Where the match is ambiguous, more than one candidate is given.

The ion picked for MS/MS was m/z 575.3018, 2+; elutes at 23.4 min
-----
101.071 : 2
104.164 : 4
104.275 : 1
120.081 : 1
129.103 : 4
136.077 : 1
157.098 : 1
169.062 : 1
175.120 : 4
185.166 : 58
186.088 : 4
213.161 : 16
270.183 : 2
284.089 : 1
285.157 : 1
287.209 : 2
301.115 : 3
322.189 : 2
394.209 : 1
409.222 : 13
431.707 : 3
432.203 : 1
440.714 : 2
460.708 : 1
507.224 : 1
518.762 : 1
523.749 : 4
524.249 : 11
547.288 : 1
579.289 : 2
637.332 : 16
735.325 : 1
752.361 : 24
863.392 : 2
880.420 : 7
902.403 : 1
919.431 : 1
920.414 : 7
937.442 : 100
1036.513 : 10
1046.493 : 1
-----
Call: LVGQDLDSFR, 99%
PTMs: none
Theoretical neutral mass: 1148.5826 Da
Mass error: +5.6 ppm
Intensity explained: 93%
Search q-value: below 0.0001
Protein's organism: Acididesulfobacillus acetoxydans
Neutral mass: 1148.589 Da
Order not fixed by the main ion series: none
Fragment ions: 101.071 [Imm-Q]; 120.081 [Imm-F]; 129.103 [VG-CO internal]; 157.098 [VG internal]; 175.120 [y1]; 185.166 [a2]; 186.088 [GQ internal]; 213.161 [b2]; 270.183 [b3]; 285.157 [VGQ internal]; 301.115 [GQD internal]; 322.189 [y2]; 409.222 [y3]; 431.707 [y7-H2O^2]; 432.203 [y7-NH3^2]; 440.714 [y7^2]; 460.708 [y8-NH3^2]; 507.224 [y4-NH3]; 518.762 [y9^2]; 524.249 [y4]; 637.332 [y5]; 752.361 [y6]; 863.392 [y7-NH3]; 880.420 [y7]; 919.431 [y8-H2O]; 920.414 [y8-NH3]; 937.442 [y8]; 1036.513 [y9]

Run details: Sample species: Acididesulfobacillus acetoxydans. Enzyme: trypsin. These are HCD spectra acquired on Orbitrap Exploris 480.